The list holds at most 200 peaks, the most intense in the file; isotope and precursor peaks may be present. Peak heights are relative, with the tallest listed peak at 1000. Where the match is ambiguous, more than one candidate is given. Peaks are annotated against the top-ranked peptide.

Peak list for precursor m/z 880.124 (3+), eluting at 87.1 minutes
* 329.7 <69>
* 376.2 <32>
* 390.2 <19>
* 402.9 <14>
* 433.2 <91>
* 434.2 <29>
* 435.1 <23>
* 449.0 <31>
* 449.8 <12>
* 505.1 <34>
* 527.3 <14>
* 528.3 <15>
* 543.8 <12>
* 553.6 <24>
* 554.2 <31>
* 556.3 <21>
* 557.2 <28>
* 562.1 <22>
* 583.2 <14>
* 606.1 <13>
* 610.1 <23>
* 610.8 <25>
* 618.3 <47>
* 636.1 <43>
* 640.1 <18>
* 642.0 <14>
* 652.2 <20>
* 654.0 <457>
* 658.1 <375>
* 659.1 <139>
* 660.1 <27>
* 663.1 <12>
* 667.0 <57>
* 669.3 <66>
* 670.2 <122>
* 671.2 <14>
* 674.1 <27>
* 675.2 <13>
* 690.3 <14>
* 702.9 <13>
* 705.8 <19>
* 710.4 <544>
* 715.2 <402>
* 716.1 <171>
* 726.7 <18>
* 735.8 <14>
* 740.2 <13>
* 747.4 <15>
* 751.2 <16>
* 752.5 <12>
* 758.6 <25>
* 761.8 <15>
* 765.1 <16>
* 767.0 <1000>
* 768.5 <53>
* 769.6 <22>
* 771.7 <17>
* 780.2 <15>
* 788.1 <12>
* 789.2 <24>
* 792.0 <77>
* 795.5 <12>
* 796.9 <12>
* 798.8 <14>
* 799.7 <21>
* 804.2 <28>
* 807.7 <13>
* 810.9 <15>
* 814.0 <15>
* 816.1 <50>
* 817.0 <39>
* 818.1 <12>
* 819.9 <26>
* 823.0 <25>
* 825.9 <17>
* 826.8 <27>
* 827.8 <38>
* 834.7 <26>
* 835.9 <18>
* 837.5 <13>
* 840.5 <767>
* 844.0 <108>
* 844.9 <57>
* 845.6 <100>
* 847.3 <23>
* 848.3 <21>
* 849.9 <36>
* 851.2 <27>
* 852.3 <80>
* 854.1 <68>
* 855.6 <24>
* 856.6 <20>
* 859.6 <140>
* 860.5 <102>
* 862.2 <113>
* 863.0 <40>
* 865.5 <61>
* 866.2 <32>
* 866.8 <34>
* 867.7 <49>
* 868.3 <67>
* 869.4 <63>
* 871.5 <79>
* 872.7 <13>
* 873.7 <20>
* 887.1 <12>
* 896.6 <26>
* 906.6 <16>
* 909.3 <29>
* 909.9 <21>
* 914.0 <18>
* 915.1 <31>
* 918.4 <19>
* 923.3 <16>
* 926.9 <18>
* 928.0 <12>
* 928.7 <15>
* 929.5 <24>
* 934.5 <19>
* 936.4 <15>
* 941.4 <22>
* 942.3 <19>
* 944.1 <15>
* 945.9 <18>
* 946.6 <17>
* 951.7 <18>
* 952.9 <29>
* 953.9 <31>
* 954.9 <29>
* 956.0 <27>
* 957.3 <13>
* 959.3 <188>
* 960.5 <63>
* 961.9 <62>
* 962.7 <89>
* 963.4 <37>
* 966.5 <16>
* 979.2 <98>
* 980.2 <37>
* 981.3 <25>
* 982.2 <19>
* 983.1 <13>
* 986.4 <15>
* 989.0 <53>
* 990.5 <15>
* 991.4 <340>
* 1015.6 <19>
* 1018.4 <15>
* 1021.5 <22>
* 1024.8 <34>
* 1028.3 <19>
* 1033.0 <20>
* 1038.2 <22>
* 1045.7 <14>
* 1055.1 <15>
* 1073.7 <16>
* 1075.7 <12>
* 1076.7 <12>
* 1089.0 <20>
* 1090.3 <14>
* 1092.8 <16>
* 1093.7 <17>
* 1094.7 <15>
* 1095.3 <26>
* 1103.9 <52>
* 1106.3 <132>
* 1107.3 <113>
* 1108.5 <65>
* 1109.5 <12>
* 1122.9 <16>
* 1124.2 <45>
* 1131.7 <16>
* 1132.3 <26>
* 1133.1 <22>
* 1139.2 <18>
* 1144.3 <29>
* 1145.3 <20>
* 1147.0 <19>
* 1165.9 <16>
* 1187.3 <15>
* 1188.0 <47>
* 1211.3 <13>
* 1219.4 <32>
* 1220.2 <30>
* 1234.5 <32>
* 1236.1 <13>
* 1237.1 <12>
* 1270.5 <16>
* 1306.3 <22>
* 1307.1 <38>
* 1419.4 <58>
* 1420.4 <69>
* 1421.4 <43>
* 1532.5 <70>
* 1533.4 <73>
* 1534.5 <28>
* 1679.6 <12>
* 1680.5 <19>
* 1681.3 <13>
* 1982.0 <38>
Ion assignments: {"376.2": "y1", "433.2": "y2", "658.1": "y4", "715.2": "y5", "959.3": "y7", "1106.3": "y8", "1219.4": "y9", "610.1": "y9²⁺", "979.2": "b6", "1306.3": "b9", "654.0": "b9²⁺", "1419.4": "b10", "710.4": "b10²⁺", "1532.5": "b11", "767.0": "b11²⁺", "840.5": "b12²⁺", "962.7": "b14²⁺", "991.4": "b15²⁺", "434.2": "y2 M+1", "659.1": "y4 M+1", "716.1": "y5 M+1", "960.5": "y7 M+1", "980.2": "b6 M+1", "1533.4": "b11 M+1"}
Top hit: [TMT6plex]-TC[Carbamidomethyl]DPLYQQALLFDEGPQGK[TMT6plex]
How sure: 0.99
Modified residues: a TMT 6/10/11-plex tag on the N-terminus, carbamidomethylation on C2 and a TMT 6/10/11-plex tag on K19
Matched intensity: 51%
Backbone bonds with an ion: 9 of 18
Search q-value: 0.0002
Protein match: Regulating synaptic membrane exocytosis protein 3 (Rims3, Q80U57)
Residues: 216-234
Protein's organism: Mus musculus
Residues whose order the peaks leave open: T1-Y6, Q7-A9, D13-E14, P16-Q17

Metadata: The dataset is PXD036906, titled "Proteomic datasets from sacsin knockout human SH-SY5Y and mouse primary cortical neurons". Organism: Mus musculus. Peptides were generated by digestion with trypsin. For these spectra the fragmentation method was CID. Low-resolution MS/MS; allow 0.5 m/z on fragment masses.